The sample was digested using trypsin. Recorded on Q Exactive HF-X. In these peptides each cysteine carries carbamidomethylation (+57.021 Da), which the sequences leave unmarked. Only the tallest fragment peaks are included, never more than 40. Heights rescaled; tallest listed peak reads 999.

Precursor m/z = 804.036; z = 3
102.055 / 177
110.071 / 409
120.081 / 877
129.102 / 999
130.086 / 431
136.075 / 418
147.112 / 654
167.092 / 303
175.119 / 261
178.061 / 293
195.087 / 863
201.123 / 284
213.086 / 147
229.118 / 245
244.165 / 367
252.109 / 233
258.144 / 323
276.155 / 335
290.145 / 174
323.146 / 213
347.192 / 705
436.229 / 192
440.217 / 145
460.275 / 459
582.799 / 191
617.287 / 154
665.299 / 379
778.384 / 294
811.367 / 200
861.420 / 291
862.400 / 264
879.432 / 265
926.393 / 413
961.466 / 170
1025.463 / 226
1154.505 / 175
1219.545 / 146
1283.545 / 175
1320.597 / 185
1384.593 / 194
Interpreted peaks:
* 147.11 = y(1)
* 276.16 = y(2)
* 811.37 = y(6)
* 926.39 = y(7)
* 1025.46 = y(8)
* 1154.51 = y(9)
* 1283.55 = y(10)
* 1384.59 = y(11)
* 195.09 = b(2)
* 252.11 = b(3)
* 323.15 = b(4)
* 436.23 = b(5)
* 665.30 = b(7)
* 778.38 = b(8)
* 879.43 = b(9)
* 440.22 = b(9)++
* 129.10 = y(1)-H2O
* 130.09 = y(1)-NH3
* 258.14 = y(2)-H2O
* 961.47 = y(8)-CH4SO
* 1219.55 = y(10)-CH4SO
* 1320.60 = y(11)-CH4SO
* 861.42 = b(9)-H2O
* 862.40 = b(9)-NH3
* 167.09 = a(2)
* 201.12 = int. DL-CO
* 229.12 = int. DL
* 102.06 = immonium E
* 110.07 = immonium H
* 120.08 = immonium F
Top candidate: GHGAINDLTFTEEVDM(ox)KEMEK
Estimated confidence: leaning, 80%
Other contenders: GHGAINDLTFTEEVDMKEM(ox)EK, doubtful, 15%
The doubt is over which residue is modified.